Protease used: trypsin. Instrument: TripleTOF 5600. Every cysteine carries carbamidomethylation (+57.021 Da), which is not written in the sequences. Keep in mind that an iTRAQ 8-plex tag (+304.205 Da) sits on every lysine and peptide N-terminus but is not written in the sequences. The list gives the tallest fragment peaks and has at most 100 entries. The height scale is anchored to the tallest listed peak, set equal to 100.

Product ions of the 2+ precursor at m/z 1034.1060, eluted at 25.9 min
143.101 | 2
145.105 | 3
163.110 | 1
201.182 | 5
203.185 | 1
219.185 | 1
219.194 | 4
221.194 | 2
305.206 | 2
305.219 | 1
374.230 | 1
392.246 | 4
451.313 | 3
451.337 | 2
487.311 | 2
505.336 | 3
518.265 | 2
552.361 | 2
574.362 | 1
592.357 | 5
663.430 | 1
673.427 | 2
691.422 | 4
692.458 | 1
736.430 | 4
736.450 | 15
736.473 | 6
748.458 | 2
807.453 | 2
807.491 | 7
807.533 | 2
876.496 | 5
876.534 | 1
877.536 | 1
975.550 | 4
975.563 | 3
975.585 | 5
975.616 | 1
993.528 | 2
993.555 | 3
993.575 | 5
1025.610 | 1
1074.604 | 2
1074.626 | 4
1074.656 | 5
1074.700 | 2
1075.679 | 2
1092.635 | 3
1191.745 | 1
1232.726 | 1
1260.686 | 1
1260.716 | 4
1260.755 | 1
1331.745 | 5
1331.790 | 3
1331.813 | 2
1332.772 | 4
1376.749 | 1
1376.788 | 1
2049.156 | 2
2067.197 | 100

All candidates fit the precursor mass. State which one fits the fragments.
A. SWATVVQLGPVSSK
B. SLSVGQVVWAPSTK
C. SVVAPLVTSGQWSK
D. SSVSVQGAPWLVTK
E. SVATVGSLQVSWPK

B: SLSVGQVVWAPSTK.

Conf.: 0.99
Peak annotations: 451.31 y1; 552.36 y2; 736.45 y4; 807.49 y5; 993.58 y6; 1092.64 y7; 1376.79 y10; 392.25 b1; 505.34 b2; 592.36 b3; 691.42 b4; 748.46 b5; 876.50 b6; 975.59 b7; 1074.66 b8; 1260.72 b9; 1331.75 b10; 975.56 y6-18; 1074.63 y7-18; 487.31 b2-18; 673.43 b4-18; 663.43 a4; 1232.73 a9; 1025.61 precursor-17(2+); 2067.20 precursor